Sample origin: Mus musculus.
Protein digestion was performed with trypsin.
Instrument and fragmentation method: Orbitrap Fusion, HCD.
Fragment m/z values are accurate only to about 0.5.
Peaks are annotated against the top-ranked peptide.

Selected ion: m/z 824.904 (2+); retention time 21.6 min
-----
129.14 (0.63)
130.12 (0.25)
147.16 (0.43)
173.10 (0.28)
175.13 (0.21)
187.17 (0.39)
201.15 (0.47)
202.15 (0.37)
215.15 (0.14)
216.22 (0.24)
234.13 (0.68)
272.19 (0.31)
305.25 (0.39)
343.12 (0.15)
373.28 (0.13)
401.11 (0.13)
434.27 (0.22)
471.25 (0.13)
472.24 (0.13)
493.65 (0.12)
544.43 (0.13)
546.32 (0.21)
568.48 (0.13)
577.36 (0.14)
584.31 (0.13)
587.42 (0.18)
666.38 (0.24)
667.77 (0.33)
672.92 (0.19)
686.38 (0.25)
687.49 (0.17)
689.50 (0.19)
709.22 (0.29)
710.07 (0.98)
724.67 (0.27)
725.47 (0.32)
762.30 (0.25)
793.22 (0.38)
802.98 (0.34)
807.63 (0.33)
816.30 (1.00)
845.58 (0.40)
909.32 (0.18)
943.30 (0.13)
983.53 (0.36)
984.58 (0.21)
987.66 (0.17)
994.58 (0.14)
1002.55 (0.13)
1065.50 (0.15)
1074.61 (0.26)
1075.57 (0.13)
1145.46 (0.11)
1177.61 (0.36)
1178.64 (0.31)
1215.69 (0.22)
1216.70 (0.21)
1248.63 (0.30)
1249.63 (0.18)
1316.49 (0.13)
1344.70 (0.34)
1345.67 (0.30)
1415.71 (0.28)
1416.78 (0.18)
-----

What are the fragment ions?
mz,ion
147.16,y1 +K
234.13,y2 +S
305.25,y3 +A
434.27,y4 +E
666.38,y6 +CE
909.32,y8 +QD
1065.50,y9 +R
1178.64,y10 +L
215.15,b2 +TL
343.12,b3 +Q
471.25,b4 +Q
584.31,b5 +L
983.53,b8 +RQD
1215.69,b10 +CE
1344.70,b11 +E
672.92,b11 2+
1415.71,b12 +A
129.14,y1-H2O
216.22,y2-H2O
546.32,y5-NH3
187.17,a2
816.30,parent-H2O 2+
984.58,b8 isotope
1216.70,b10 isotope
1345.67,b11 isotope
1416.78,b12 isotope

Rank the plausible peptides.
TLQQLRQDCEEASK (confidence 99%)

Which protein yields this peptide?
Cingulin (Cgn, P59242), residues 677 to 690.